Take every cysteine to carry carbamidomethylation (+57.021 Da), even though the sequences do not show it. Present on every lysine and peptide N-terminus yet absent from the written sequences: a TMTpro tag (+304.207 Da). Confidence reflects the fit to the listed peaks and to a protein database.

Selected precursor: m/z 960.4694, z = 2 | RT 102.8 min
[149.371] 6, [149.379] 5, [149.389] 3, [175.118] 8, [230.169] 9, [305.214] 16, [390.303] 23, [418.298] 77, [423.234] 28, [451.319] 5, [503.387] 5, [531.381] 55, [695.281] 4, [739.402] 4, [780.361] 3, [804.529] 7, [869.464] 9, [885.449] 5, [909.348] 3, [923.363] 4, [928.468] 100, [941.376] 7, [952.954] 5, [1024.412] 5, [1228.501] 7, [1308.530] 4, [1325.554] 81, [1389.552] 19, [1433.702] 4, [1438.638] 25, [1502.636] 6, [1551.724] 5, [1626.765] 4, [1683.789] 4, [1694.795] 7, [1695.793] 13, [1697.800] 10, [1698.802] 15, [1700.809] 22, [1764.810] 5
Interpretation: IIPGFM(+15.99)CQ(+0.98)GGDFTR
ID confidence: tentative
Other contenders: IIP(+15.99)GFMCQ(+0.98)GGDFTR (doubtful)
Observed mass: 1918.924 Da
Fragment annotation for the leading candidate: 175.118 y_1 | 305.214 cleaved tag | 390.303 a_1 | 418.298 b_1 | 423.234 y_3 | 503.387 a_2 | 531.381 b_2 | 695.281 y_12^2 | 923.363 y_8-H2O | 928.468 p-CH4SO^2 | 941.376 y_8 | 1024.412 y_9-CH4SO | 1228.501 y_11-CH4SO | 1325.554 y_12-CH4SO | 1389.552 y_12 | 1433.702 b_11-CH4SO | 1438.638 y_13-CH4SO | 1502.636 y_13 | 1626.765 b_12-H2O

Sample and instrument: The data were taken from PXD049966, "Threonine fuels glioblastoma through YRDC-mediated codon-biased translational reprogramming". Sample source (organism): Homo sapiens. Sample details: strain: GSC456; material: glioblastoma stem cells; health: glioblastoma; fraction: 04. The proteins were cleaved with trypsin. Instrument: Orbitrap Fusion Lumos; fragmentation: HCD.